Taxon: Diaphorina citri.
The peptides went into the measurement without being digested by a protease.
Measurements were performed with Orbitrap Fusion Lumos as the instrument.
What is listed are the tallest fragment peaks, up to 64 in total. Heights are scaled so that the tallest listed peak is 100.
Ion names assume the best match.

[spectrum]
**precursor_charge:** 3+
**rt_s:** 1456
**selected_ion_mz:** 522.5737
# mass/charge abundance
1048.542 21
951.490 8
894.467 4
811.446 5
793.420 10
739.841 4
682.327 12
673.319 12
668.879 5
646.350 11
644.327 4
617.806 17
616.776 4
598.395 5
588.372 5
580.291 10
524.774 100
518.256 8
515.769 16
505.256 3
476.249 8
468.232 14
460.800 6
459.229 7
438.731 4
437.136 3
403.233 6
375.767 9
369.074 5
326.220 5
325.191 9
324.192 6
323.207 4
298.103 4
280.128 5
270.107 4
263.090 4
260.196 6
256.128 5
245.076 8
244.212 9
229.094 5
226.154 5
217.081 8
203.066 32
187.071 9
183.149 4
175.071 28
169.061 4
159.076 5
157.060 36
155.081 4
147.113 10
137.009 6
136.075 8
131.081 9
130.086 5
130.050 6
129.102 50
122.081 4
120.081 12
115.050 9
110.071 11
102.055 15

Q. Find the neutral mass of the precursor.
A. In daltons, 1564.699, from (m/z − 1.00728) × 3.

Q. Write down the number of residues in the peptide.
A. Number of residues: 14.

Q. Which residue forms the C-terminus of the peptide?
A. It is leucine or isoleucine (L/I).

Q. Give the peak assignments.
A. y3 at 403.233, y4 at 518.256, y5 at 646.350, y6 at 793.420, y7 at 894.467, y8 at 951.490, y8^2 at 476.249, y9 at 1048.542, y9^2 at 524.774, y11^2 at 617.806, y12^2 at 682.327, y13^2 at 739.841, b2 at 203.066, y7-H2O^2 at 438.731, y9-H2O^2 at 515.769, y10-H2O^2 at 580.291, y12-H2O^2 at 673.319, a2 at 175.071, int(GT-CO) at 131.081, int(PG) at 155.081, int(GT) at 159.076, int(EG-H2O) at 169.061, int(EG) at 187.071, int(DE-CO) at 217.081, int(DE) at 245.076, int(PGT) at 256.128, imm. E at 102.055, imm. F at 120.081

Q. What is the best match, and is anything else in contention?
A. SDEGEPGTFKDRDI
ID confidence: 99%
Alternative assignments: none found

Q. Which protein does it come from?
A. NADH dehydrogenase [ubiquinone] flavoprotein 1, mitochondrial (LOC103517927, A0A1S3DHN8), residues 89 to 102.